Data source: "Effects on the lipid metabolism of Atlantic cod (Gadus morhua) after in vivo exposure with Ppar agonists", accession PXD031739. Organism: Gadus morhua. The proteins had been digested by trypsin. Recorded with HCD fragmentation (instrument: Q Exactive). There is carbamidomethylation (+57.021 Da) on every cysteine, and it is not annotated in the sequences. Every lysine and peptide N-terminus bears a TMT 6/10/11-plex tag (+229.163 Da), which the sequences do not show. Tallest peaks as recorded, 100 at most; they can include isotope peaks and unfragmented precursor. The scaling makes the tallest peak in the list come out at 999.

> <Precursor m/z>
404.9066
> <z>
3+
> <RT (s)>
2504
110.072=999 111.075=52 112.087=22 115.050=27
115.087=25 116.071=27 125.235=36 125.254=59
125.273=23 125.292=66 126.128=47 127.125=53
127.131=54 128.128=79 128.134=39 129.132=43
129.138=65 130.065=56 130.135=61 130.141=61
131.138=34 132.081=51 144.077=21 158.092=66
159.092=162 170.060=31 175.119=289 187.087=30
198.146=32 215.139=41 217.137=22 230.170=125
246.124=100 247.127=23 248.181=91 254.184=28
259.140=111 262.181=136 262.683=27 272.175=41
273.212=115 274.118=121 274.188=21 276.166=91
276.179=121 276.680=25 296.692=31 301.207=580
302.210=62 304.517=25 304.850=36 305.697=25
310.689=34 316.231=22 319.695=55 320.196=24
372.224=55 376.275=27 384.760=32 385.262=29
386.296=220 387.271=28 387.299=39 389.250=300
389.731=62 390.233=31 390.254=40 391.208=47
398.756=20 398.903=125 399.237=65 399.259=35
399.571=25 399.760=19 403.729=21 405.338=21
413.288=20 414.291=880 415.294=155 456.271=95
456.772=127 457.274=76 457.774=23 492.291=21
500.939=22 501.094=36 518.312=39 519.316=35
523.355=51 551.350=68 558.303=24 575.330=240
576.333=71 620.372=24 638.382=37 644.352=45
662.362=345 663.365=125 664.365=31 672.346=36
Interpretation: ALHSWLTR (high)
Modifications: only the fixed ones; Backbone bonds with an ion: 7 of 7; Source protein: Proteasome subunit beta (A0A8C4Z7Y3); Residues: 125-132; Protein's organism: Gadus morhua; Measured neutral mass: 1211.698 Da
Identified fragments: 110.07: immonium H, 111.08: immonium H isotope, 112.09: immonium R-NH3, 126.13: tag reporter, 127.13: tag reporter, 127.13: tag reporter, 128.13: tag reporter, 128.13: tag reporter, 129.13: tag reporter, 129.14: tag reporter, 130.14: tag reporter, 130.14: tag reporter, 131.14: tag reporter, 158.09: y1-NH3+, 159.09: immonium W, 175.12: y1+, 215.14: internal LT, 230.17: intact tag, 246.12: internal SW-CO, 247.13: internal SW-CO isotope, 259.14: y2-NH3+, 273.21: a1+, 274.12: internal SW, 276.17: y2+, 276.18: b3++, 276.68: b3++ isotope, 301.21: b1+, 302.21: b1+ isotope, 310.69: b4-H2O++, 319.70: b4++, 320.20: b4++ isotope, 372.22: y3-NH3+, 386.30: a2+, 387.30: a2+ isotope, 389.25: y3+, 390.25: y3+ isotope, 391.21: y6-H2O++, 398.90: precursor-H2O+++, 399.24: precursor-H2O+++ isotope, 399.57: precursor-H2O+++ 2nd isotope, 414.29: b2+, 415.29: b2+ isotope, 523.36: a3+, 551.35: b3+, 558.30: y4-NH3+, 575.33: y4+, 576.33: y4+ isotope, 620.37: b4-H2O+, 638.38: b4+, 644.35: y5-H2O+, 662.36: y5+, 663.37: y5+ isotope, 664.37: y5+ 2nd isotope